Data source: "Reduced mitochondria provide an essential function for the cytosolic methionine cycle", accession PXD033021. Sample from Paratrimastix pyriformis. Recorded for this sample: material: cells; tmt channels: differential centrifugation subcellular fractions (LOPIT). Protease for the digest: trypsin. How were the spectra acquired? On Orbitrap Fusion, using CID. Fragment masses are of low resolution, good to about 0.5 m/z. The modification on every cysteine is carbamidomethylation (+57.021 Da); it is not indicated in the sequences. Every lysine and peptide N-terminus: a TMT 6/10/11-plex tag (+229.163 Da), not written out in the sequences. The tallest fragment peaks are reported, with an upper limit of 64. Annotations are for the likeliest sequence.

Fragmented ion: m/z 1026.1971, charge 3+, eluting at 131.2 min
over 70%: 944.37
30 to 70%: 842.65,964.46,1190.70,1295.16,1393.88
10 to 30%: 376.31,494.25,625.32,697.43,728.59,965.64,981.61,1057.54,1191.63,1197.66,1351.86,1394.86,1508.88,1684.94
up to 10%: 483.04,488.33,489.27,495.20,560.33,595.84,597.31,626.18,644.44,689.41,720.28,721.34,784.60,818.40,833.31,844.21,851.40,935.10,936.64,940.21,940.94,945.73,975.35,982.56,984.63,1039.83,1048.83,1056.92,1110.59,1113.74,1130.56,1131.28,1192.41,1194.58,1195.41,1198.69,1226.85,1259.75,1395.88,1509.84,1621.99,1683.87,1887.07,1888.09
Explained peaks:
* 376.31 = y1
* 488.33 = b2
* 489.27 = y2
* 560.33 = y3
* 595.84 = b8²⁺
* 597.31 = a3
* 625.32 = b3
* 626.18 = b3 M+1
* 644.44 = b9²⁺
* 689.41 = y4
* 697.43 = y10²⁺
* 728.59 = b11²⁺
* 818.40 = y5
* 842.65 = b13²⁺
* 851.40 = b5
* 935.10 = y15-H2O²⁺
* 940.94 = b15²⁺
* 944.37 = y15²⁺
* 964.46 = b6
* 965.64 = b6 M+1
* 981.61 = y6
* 982.56 = y6 M+1
* 1057.54 = y17²⁺
* 1110.59 = y7
* 1113.74 = y18²⁺
* 1190.70 = b8
* 1191.63 = b8 M+1
* 1194.58 = b19²⁺
* 1197.66 = y8
* 1198.69 = y8 M+1
* 1226.85 = y20²⁺
* 1393.88 = y10
* 1394.86 = y10 M+1
* 1508.88 = y11
* 1509.84 = y11 M+1
* 1621.99 = y12
* 1683.87 = b13
* 1887.07 = y15
* 1888.09 = y15 M+1
Leading candidate: EEHPELPEPPALDPVSEYEEALK - 99%
Elemental formula: C133[13C]8H216N28[15N]2O46; Precursor error: +0.0 ppm; Matched intensity: 76%; Backbone bonds with an ion: 17 of 22; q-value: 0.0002; Species: Paratrimastix pyriformis; Order not shown by the fragments: E1-E2, P4-E5, P7-E8, P10-A11, P14-V15